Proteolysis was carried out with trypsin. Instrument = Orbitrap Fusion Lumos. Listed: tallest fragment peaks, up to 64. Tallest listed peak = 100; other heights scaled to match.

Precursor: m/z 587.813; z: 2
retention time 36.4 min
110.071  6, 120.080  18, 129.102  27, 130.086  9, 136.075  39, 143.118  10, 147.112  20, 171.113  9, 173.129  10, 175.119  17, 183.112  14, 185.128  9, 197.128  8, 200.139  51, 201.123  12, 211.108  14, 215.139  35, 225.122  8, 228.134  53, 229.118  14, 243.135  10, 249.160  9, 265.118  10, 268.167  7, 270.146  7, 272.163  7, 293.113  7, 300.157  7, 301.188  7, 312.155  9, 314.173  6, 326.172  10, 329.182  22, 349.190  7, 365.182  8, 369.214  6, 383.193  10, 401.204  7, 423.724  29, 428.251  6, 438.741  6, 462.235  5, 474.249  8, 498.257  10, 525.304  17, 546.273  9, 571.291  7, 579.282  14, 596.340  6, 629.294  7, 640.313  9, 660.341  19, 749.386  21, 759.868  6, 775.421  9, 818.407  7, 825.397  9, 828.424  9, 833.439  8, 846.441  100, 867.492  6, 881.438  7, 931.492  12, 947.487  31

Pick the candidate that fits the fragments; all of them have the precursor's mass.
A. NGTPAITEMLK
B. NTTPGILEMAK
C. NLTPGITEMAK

Candidate C.

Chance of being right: 0.99
Explained peaks:
| m/z | ion |
|---|---|
| 129.102 | y1-H2O |
| 130.086 | y1-NH3 |
| 143.118 | int. GI-CO |
| 147.112 | y1 |
| 171.113 | int. GI |
| 197.128 | int. LT-H2O |
| 200.139 | a2 |
| 201.123 | y2-NH3 |
| 211.108 | b2-NH3 |
| 215.139 | int. LT |
| 228.134 | b2 |
| 268.167 | int. PGI |
| 272.163 | int. GIT |
| 301.188 | a3 |
| 312.155 | b3-NH3 |
| 329.182 | b3 |
| 349.190 | y3 |
| 369.214 | int. LTPG |
| 401.204 | int. GITE |
| 423.724 | y8++ |
| 474.249 | y9++ |
| 498.257 | int. PGITE |
| 579.282 | y5 |
| 596.340 | b6 |
| 629.294 | int. PGITEM |
| 749.386 | y7 |
| 828.424 | y8-H2O |
| 846.441 | y8 |
| 947.487 | y9 |